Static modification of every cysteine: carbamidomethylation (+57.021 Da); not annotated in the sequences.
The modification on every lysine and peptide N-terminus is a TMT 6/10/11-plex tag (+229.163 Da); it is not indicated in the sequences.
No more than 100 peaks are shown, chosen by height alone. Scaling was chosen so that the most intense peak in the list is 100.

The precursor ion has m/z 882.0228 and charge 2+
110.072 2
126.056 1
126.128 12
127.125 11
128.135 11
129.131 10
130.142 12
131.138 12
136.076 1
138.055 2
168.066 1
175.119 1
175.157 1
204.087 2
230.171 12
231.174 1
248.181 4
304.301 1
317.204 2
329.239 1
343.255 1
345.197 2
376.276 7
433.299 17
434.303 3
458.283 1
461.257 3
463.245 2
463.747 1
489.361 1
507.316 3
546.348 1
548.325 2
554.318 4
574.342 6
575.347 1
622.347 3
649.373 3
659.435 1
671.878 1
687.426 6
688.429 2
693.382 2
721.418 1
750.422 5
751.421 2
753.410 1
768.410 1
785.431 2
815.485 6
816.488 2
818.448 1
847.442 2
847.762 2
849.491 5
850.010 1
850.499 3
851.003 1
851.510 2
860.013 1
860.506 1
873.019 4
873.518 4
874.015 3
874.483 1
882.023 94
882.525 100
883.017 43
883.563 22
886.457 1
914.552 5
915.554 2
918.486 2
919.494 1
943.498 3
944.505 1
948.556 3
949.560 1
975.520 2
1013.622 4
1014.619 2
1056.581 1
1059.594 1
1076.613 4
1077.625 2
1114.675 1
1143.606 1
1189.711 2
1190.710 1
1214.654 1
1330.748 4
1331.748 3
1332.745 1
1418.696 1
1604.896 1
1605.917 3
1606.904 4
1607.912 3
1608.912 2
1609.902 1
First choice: SGSLIQVVTTDGK
Estimated probability: 0.99
Bond coverage: 11 of 12
Protein: Dihydropteridine reductase (Qdpr, P11348)
Taxon: Rattus norvegicus
Precursor neutral mass: 1762.031 Da
Termini: one end was not made by the enzyme
Order not shown by the fragments: G2-S3
Peak labels: 126.13: tag reporter, 127.13: tag reporter, 128.14: tag reporter, 129.13: tag reporter, 130.14: tag reporter, 131.14: tag reporter, 230.17: tag ion, 231.17: tag ion 13C, 317.20: b1, 376.28: y1, 433.30: y2, 434.30: y2 13C, 461.26: b3, 546.35: a4, 548.33: y3, 574.34: b4, 575.35: b4 13C, 649.37: y4, 659.44: a5, 687.43: b5, 688.43: b5 13C, 750.42: y5, 751.42: y5 13C, 815.49: b6, 816.49: b6 13C, 849.49: y6, 850.50: y6 13C, 873.02: p-H2O²⁺, 873.52: p-H2O²⁺ 13C, 874.02: p-H2O²⁺ 13C2, 882.02: p²⁺, 882.53: p²⁺ 13C, 914.55: b7, 915.55: b7 13C, 948.56: y7, 949.56: y7 13C, 1013.62: b8, 1014.62: b8 13C, 1059.59: y8-NH3, 1076.61: y8, 1077.63: y8 13C, 1114.68: b9, 1189.71: y9, 1190.71: y9 13C, 1330.75: b11, 1331.75: b11 13C, 1332.75: b11 13C2

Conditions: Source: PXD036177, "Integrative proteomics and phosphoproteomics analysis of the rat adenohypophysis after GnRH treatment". Material from Rattus norvegicus was analysed. Experimental condition: material: adenohypophysis; multiplexed conditions: negative control and GnRH (gonadorelin) treated. Digestion protease: trypsin. The measurements used Q Exactive HF as the mass spectrometer and HCD for fragmentation.